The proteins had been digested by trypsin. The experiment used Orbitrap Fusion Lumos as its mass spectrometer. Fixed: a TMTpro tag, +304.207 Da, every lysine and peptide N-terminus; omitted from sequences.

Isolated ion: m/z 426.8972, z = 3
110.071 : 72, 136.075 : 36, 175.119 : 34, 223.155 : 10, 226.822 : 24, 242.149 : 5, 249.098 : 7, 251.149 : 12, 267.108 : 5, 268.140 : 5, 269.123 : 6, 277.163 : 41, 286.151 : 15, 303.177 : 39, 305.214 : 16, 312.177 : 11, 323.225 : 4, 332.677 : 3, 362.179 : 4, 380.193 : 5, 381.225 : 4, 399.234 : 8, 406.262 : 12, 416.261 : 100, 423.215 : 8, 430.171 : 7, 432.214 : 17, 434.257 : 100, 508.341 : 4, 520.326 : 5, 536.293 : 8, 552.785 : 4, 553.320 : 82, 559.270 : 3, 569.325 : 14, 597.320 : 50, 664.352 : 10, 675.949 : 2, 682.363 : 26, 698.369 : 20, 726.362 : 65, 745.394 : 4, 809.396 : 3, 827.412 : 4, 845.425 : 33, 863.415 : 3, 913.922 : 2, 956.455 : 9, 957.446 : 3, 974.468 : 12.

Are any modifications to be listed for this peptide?
None.

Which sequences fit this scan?
EYEHLQR
Estimated confidence: confident, 99%
Other possibilities: -

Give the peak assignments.
- imm. H, 110.071
- imm. Y, 136.075
- y1, 175.119
- int HL-CO, 223.155
- int LQ, 242.149
- int EH-H2O, 249.098
- int HL, 251.149
- int EH, 267.108
- y4++, 277.163
- y2-NH3, 286.151
- y2, 303.177
- intact tag, 305.214
- y5-H2O++, 332.677
- int EHL-H2O, 362.179
- int EHL, 380.193
- y3-NH3, 399.234
- a1, 406.262
- y3, 416.261
- y6++, 423.215
- int YEH, 430.171
- b4++, 432.214
- b1, 434.257
- y4-NH3, 536.293
- b6++, 552.785
- y4, 553.320
- a2, 569.325
- b2, 597.320
- y5-H2O, 664.352
- y5, 682.363
- a3, 698.369
- b3, 726.362
- y6-H2O, 827.412
- y6, 845.425
- b4, 863.415

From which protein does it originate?
Large ribosomal subunit protein bL9 (rplI, Q6MRP1), residues 46 to 52.

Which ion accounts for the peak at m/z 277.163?
The peak at m/z 277.163 is the ion y4++, which here means the last 4 residues (HLQR), charge 2+.